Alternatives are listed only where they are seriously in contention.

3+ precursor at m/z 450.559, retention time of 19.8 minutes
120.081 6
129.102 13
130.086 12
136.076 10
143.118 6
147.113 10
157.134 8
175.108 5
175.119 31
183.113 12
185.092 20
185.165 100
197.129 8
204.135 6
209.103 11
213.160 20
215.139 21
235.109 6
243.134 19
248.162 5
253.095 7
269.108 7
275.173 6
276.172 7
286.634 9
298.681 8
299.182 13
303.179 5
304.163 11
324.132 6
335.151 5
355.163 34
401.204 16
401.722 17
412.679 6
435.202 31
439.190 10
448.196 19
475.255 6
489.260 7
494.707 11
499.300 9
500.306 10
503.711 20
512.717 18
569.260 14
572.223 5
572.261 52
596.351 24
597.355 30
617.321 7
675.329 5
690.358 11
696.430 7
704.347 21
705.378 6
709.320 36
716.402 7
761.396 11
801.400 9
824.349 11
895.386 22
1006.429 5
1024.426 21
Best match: LVIEADHHMER
Estimated confidence: 99%
PTMs: none | Calculated monoisotopic mass: 1348.6558 Da | Share of listed intensity explained: 56% | From protein: Thymidine kinase 2, mitochondrial (TK2, O00142) | Taxon: Homo sapiens | Precursor neutral mass: 1348.655 Da
Annotation: 185.165 = a2 | 572.261 = y4 | 709.320 = y5 | 355.163 = y5^2+ | 175.119 = y1 | 435.202 = y3 | 895.386 = y7 | 1024.426 = y8 | 215.139 = internal IE-CO | 213.160 = b2 | 503.711 = y8-H2O^2+ | 448.196 = y7^2+ | 243.134 = internal IE | 512.717 = y8^2+ | 569.260 = y9^2+ | 304.163 = y2 | 824.349 = y6 | 439.190 = y7-H2O^2+ | 286.634 = y4^2+ | 269.108 = internal HM | 253.095 = internal DH | 412.679 = y6^2+ | 324.132 = internal ADH

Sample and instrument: This one is from Homo sapiens. Sample details: clinical group: histologically normal; time: adult; material: monocytes; extract: basic reversed-phase peptide fractionation; method: basic reversed-phase fractionation, LTQ Orbitrap Elite; fraction: 18. Fragmented by HCD.